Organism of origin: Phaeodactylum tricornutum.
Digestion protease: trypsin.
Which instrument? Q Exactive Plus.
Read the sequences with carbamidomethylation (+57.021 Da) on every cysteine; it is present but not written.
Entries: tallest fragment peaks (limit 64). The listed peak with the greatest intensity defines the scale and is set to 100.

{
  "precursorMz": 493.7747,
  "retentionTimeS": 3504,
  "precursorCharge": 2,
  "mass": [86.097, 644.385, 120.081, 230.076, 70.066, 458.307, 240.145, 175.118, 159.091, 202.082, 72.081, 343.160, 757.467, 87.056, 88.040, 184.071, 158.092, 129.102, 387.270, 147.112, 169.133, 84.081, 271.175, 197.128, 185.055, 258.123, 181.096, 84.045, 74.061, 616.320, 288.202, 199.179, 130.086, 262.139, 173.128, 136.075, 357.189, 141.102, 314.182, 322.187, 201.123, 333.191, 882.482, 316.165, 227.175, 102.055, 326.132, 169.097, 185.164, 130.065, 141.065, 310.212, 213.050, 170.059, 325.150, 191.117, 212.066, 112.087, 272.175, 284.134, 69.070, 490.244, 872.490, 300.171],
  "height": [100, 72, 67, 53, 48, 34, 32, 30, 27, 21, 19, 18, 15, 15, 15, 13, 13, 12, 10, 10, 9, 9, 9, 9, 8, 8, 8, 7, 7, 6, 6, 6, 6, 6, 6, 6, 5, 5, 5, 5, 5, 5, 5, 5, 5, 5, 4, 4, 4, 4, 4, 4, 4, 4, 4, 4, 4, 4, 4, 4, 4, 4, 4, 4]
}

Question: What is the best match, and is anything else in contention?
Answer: NDIWAVLR (very high, 99%)

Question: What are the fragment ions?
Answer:
mz,ion
72.08,Imm-V
86.10,Imm-L/I
87.06,a1
88.04,Imm-D
112.09,Imm-R-NH3
158.09,y1-NH3
159.09,Imm-W
175.12,y1
202.08,a2
212.07,b2-H2O
213.05,b2-NH3
230.08,b2
258.12,internal WA
271.18,y2-NH3
272.18,internal IW-CO
288.20,y2
300.17,internal IW
314.18,y5-NH3 2+
325.15,b3-H2O
326.13,b3-NH3
343.16,b3
357.19,internal WAV
387.27,y3
458.31,y4
644.39,y5
757.47,y6
872.49,y7

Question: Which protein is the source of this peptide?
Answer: DAGKc domain-containing protein (PHATRDRAFT_44806, B7FVQ2), residues 432 to 439.